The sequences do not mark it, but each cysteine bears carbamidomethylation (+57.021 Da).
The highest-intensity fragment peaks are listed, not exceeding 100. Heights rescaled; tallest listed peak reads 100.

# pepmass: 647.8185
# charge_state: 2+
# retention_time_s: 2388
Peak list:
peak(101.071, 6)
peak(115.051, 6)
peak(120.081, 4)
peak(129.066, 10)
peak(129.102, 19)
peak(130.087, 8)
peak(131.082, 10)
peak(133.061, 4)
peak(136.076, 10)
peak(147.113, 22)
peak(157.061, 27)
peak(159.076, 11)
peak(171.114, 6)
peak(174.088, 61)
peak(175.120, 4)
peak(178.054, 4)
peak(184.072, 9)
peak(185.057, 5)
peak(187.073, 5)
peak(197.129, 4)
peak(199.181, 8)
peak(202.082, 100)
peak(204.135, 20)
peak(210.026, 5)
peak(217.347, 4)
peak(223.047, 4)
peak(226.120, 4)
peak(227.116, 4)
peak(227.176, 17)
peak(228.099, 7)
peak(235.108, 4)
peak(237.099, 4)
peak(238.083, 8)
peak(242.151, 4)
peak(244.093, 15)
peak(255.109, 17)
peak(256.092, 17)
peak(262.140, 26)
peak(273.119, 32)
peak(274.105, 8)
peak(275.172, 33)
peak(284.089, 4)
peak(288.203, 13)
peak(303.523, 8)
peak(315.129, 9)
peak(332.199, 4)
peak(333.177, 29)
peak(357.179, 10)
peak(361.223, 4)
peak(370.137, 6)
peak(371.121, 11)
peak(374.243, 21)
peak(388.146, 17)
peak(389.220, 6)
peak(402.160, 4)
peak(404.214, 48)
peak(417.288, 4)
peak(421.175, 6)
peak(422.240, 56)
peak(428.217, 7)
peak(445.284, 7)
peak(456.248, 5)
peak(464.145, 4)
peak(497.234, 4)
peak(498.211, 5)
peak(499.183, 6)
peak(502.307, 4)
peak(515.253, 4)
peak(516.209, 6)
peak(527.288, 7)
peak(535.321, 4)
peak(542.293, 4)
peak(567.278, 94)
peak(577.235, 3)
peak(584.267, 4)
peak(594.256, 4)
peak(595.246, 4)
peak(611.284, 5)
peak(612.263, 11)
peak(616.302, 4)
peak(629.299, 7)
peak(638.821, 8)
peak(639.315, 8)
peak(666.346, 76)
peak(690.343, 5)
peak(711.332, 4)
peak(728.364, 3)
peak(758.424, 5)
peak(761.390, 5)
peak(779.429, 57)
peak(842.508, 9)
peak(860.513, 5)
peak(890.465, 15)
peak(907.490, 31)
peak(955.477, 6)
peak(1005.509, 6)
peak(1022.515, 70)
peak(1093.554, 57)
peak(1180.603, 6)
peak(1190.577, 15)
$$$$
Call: NSADQLVYAADK
Certainty: almost certain, 99%
Formula: C55H87N15O21
Monoisotopic mass: 1293.6201 Da
Error: +1.8 ppm
Cleavages seen: 10 of 11
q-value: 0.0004
Protein: Chaperone protein DnaK (dnaK, A0ABT6TL40)
Residues the ladder does not order: N1-S2
Annotated peaks: 202.08 -> b2, 567.28 -> y5, 666.35 -> y6, 1022.52 -> y9, 174.09 -> a2, 1093.55 -> y10, 779.43 -> y7, 404.21 -> y4, 273.12 -> b3, 907.49 -> y8, 333.18 -> y3, 262.14 -> y2, 147.11 -> y1, 129.10 -> y1-H2O, 388.15 -> b4, 256.09 -> b3-NH3, 255.11 -> b3-H2O, 244.09 -> DQ internal, 890.47 -> y8-NH3, 371.12 -> b4-NH3, 612.26 -> b6-NH3, 159.08 -> SA internal, 136.08 -> immonium Y, 357.18 -> DQL internal, 131.08 -> SA-CO internal, 184.07 -> b2-H2O, 315.13 -> ADQ internal, 130.09 -> y1-NH3, 274.11 -> SAD internal, 428.22 -> ADQL internal, 421.18 -> YAAD internal, 499.18 -> b5-NH3, 370.14 -> b4-H2O, 516.21 -> b5, 101.07 -> immonium Q, 456.25 -> DQLV internal, 185.06 -> b2-NH3, 611.28 -> b6-H2O, 187.07 -> AD internal, 242.15 -> QL internal, 711.33 -> b7-NH3, 402.16 -> SADQ internal, 235.11 -> YA internal, 728.36 -> b7

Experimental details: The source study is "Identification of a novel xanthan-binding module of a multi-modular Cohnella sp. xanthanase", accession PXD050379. Species of origin: Cohnella sp. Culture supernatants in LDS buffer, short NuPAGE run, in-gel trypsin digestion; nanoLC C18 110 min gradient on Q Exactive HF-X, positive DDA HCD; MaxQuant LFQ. Sample conditions: strain: 56 VKM B-36720; genome: JAZDQE000000000; material: culture supernatant (secretome); extract: in-gel tryptic digest. Peptides were generated by digestion with trypsin. Precursor fragmentation: HCD.